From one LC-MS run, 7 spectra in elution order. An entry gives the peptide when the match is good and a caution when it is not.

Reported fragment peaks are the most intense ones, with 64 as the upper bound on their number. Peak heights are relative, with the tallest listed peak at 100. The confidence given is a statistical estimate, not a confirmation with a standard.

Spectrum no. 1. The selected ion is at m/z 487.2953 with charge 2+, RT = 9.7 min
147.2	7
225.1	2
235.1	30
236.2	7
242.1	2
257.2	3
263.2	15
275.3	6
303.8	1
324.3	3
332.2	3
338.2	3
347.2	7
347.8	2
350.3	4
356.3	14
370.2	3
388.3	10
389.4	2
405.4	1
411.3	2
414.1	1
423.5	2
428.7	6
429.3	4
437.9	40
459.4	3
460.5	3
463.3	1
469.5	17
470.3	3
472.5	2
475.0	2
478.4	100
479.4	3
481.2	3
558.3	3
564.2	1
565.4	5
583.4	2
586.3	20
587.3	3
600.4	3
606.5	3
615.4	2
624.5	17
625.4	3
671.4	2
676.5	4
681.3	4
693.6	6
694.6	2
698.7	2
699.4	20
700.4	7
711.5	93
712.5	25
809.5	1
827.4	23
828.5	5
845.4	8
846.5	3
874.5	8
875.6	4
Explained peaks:
y1 +K 147.2
y2 +K 275.3
y3 +L 388.3
y5 +HV 624.5
y6 +S 711.5
y6 2+ 356.3
y7 +Y 874.5
y7 2+ 437.9
b2 +VY 263.2
b3 +S 350.3
b5 +HV 586.3
b6 +L 699.4
b7 +K 827.4
y2-H2O 257.2
y5-H2O 606.5
y6-H2O 693.6
b3-H2O 332.2
b7-H2O 809.5
a2 235.1
a5 558.3
a6 671.4
parent-H2O 2+ 478.4
y3 M+1 389.4
b5 M+1 587.3
y5 M+1 625.4
y6-H2O M+1 694.6
b6 M+1 700.4
y6 M+1 712.5
b7 M+1 828.5
y7 M+1 875.6
Possible sequences:
1. VYSHVLKK [confident]
Molecular formula: C46H76N12O11; Precursor mass error: +0.4 ppm; Source protein: CTP synthase (pyrG, A6QIX1); Neutral mass: 972.576 Da

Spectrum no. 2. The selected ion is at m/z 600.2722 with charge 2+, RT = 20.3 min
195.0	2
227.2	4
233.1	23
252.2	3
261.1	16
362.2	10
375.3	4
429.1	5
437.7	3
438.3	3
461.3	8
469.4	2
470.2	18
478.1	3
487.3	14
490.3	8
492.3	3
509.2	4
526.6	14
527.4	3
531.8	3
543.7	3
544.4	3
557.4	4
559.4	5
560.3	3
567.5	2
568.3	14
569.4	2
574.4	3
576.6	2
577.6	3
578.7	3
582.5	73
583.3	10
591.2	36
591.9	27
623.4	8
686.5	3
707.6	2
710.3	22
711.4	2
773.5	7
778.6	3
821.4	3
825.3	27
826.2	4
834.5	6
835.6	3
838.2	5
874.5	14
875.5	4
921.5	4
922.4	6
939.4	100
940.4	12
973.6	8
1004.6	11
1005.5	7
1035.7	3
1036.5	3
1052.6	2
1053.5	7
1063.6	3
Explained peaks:
y3 +SQK 362.2
y4 +M[Oxidation] 509.2
y5 +N 623.4
y6 +S 710.3
y7 +D 825.3
y8 +N 939.4
y8 2+ 470.2
y9 +L 1052.6
b2 +FL 261.1
b3 +N 375.3
b4 +D 490.3
b7 +SNM[Oxidation] 838.2
b9 +SQ 1053.5
y4-NH3 492.3
y8-H2O 921.5
y8-NH3 922.4
b5-H2O 559.4
b7-NH3 821.4
b9-NH3 1036.5
a2 233.1
parent-H2O 2+ 591.2
y6 M+1 711.4
y7 M+1 826.2
y8 M+1 940.4
Possible sequences:
1. FLNDSNM[Oxidation]SQK [confident]
Molecular formula: C49H78N14O19S; Precursor mass error: +0.8 ppm; Source protein: Phage cI-like repressor (NWMN_1921, A0A0H3KDZ7); Neutral mass: 1198.530 Da

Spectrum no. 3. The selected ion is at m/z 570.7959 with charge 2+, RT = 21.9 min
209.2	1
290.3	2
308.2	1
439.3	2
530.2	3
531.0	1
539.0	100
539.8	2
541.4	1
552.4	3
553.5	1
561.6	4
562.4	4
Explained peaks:
b5-NH3 552.4
b5-NH3 M+1 553.5
Possible sequences:
1. RVEIAYSM[Oxidation]R [possible]
Neutral mass: 1139.577 Da

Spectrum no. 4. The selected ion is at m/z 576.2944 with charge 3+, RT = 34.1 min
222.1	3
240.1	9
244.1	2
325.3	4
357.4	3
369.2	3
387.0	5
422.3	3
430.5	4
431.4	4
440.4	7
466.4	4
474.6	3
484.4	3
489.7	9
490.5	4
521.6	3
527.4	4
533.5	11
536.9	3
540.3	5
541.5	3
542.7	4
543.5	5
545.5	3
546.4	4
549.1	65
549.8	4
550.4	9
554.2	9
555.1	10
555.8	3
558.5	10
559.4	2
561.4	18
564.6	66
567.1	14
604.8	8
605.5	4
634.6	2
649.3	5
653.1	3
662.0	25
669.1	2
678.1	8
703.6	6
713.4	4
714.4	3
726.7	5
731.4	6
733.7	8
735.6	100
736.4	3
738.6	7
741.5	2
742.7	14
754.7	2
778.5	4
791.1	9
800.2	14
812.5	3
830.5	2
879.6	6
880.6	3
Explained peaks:
y3 +M[Oxidation]KK 422.3
y5 +NL 649.3
y6 +E 778.5
y8 2+ +VT 489.7
y9 2+ +E 554.2
y10 2+ +T 604.8
y11 2+ +N 662.0
y12 2+ +F 735.6
y13 3+ +K 533.5
b13 2+ 791.1
b2-H2O 240.1
Possible sequences:
1. EKFNTEVTENLM[Oxidation]KK [confident]
Molecular formula: C74H123N19O26S; Precursor mass error: +0.4 ppm; Source protein: Large ribosomal subunit protein uL5 (rplE, A6QJ80); Neutral mass: 1725.861 Da

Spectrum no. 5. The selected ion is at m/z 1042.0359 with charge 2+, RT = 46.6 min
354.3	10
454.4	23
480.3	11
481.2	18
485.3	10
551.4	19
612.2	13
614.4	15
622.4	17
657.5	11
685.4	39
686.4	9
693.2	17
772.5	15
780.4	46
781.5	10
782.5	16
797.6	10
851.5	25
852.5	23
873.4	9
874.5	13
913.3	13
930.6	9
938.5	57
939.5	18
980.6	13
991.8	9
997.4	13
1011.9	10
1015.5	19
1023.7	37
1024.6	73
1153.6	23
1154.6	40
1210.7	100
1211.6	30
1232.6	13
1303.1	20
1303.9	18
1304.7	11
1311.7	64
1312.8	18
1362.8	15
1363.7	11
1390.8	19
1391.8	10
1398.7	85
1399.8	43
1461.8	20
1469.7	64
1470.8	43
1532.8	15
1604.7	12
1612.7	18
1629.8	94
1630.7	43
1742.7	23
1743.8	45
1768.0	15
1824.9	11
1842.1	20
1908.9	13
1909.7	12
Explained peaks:
y4 480.3
y5 +A 551.4
y6 +A 622.4
y8 +SA 780.4
y9 +A 851.5
y10 +S 938.5
y12 +NT 1153.6
y13 +G 1210.7
y14 +T 1311.7
y15 +S 1398.7
y16 +A 1469.7
y17 +C[Carbamidomethyl] 1629.8
y18 +I 1742.7
y19 +V 1842.1
b4 454.4
b5 +C[Carbamidomethyl] 614.4
b6 +A 685.4
b7 +S 772.5
b8 +T 873.4
b9 +G 930.6
b12 +NTS 1232.6
b14 +AS 1390.8
b15 +A 1461.8
b16 +A 1532.8
b20 1908.9
y17-NH3 1612.7
y19-NH3 1824.9
a6 657.5
b6 M+1 686.4
y8 M+1 781.5
y10 M+1 939.5
y13 M+1 1211.6
y14 M+1 1312.8
b14 M+1 1391.8
y15 M+1 1399.8
y16 M+1 1470.8
y17 M+1 1630.7
b20 M+1 1909.7
Possible sequences:
1. KIVIC[Carbamidomethyl]ASTGNTSASAAAYAAR [confident]
Molecular formula: C87H147N27O30S; Precursor mass error: +2.1 ppm; Source protein: Threonine synthase (thrC, A0A0H3KG89); Neutral mass: 2082.057 Da

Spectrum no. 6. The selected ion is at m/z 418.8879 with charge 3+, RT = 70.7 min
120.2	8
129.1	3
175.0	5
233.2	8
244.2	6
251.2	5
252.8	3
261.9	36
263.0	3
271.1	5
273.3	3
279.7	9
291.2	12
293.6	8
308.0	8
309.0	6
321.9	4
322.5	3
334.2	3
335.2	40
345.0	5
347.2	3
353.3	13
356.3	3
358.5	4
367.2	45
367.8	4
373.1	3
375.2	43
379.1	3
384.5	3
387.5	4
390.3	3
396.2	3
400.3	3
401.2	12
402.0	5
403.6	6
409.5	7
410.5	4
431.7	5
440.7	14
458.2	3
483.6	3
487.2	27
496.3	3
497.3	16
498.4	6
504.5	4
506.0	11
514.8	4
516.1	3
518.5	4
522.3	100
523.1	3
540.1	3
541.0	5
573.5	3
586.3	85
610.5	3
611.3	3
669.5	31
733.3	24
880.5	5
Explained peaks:
y1 +R 175.0
y3 +LS 375.2
y4 +F 522.3
y4 2+ 261.9
y5 +F 669.5
y5 2+ 335.2
y8 2+ +DQV 506.0
b4 487.2
b5 +V 586.3
b5 2+ 293.6
b6 +F 733.3
b6 2+ 367.2
b7 +F 880.5
b7 2+ 440.7
b8 2+ or y8-H2O 2+ 497.3
F immonium 120.2
Possible sequences:
1. KDDQVFFLSR [confident]
Molecular formula: C57H87N15O17; Precursor mass error: +1.1 ppm; Source protein: Ribonuclease BN (NWMN_1821, A0A0H3K978); Neutral mass: 1253.642 Da

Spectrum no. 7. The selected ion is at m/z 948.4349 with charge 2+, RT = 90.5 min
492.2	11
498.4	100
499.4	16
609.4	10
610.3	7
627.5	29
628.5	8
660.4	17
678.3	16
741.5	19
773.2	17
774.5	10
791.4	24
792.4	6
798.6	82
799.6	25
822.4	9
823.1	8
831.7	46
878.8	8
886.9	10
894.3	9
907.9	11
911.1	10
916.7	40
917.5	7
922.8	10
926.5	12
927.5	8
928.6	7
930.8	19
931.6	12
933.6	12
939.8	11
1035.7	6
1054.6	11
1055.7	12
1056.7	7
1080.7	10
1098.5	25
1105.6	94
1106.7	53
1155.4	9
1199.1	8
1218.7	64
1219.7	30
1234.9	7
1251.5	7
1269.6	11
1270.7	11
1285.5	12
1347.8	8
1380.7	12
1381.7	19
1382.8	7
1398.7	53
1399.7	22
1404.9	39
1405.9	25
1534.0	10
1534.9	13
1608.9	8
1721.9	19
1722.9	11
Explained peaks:
y4 498.4
y5 +E 627.5
y6 +N 741.5
y7 +G 798.6
y9 +C[Carbamidomethyl]F 1105.6
y10 +L 1218.7
y11 +E 1347.8
y12 +G 1404.9
y13 +E 1534.0
y14 2+ +Q 831.7
b4 492.2
b6 +GE 678.3
b7 +L 791.4
b9 +C[Carbamidomethyl]F 1098.5
b11 +GN 1269.6
b12 +E 1398.7
b14 +PL 1608.9
b15 +L 1721.9
b6-H2O 660.4
b7-NH3 774.5
b11-H2O 1251.5
b12-H2O 1380.7
parent-H2O 2+ 939.8
y4 M+1 499.4
y5 M+1 628.5
b7 M+1 792.4
y7 M+1 799.6
y9 M+1 1106.7
y10 M+1 1219.7
b11 M+1 1270.7
b12 M+1 1399.7
y12 M+1 1405.9
b15 M+1 1722.9
Possible sequences:
1. SM[Oxidation]QEGELC[Carbamidomethyl]FGNEPLLR [confident]
Molecular formula: C79H126N22O28S2; Precursor mass error: -0.0 ppm; Source protein: Nicotinate phosphoribosyltransferase (nadC, A0A0H3K9A0); Neutral mass: 1894.855 Da

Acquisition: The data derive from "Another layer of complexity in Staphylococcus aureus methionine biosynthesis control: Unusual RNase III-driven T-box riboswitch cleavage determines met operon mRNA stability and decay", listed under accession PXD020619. In terms of species, the sample is from Staphylococcus aureus subsp. aureus str. Newman. Experimental condition: strain: Newman; material: cells; medium: chemically defined medium without methionine; treatment: methionine addition after methionine deprivation; dose: 10 mM methionine; time: 60 min after methionine addition; method: Orbitrap Elite, label-free. Protease for the digest: trypsin. Note that fragmentation was by CID. Low-resolution MS/MS; allow 0.5 m/z on fragment masses.